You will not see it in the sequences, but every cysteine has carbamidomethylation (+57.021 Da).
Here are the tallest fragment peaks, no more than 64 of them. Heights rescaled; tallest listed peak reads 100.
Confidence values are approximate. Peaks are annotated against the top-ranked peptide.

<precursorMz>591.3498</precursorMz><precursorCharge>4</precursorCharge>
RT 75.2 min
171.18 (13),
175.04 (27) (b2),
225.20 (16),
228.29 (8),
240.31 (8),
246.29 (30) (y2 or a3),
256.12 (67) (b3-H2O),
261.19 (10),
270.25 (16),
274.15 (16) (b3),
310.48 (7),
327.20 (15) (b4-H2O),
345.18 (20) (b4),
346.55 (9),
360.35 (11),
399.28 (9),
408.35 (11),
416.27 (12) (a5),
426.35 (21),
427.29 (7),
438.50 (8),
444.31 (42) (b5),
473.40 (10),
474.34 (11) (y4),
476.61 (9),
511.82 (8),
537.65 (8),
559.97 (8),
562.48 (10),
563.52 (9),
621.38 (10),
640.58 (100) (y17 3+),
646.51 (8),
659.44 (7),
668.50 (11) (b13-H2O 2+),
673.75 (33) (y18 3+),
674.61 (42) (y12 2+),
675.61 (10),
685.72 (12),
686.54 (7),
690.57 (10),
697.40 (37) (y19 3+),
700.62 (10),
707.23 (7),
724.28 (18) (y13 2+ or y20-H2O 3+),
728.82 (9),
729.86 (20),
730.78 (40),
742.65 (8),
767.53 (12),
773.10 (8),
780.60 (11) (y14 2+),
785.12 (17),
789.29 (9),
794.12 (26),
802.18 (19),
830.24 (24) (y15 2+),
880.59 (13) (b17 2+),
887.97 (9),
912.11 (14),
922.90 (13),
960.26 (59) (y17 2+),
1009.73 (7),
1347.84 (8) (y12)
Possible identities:
1. SSVAVPYVIVPLKVGLHEVEVK [confident, 99%]
Precursor mass error: +1.2 ppm
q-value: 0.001
Observed mass: 2361.370 Da

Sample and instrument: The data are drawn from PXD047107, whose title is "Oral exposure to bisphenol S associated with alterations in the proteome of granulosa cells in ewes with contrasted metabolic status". The biological source of the sample is Ovis aries. Sample details: strain: Ile-de-France; material: granulosa cells from preovulatory follicles; fraction: gel band 2. Cleavage enzyme: trypsin. MS/MS acquired on LTQ Orbitrap Velos. Low-resolution MS/MS; allow 0.5 m/z on fragment masses.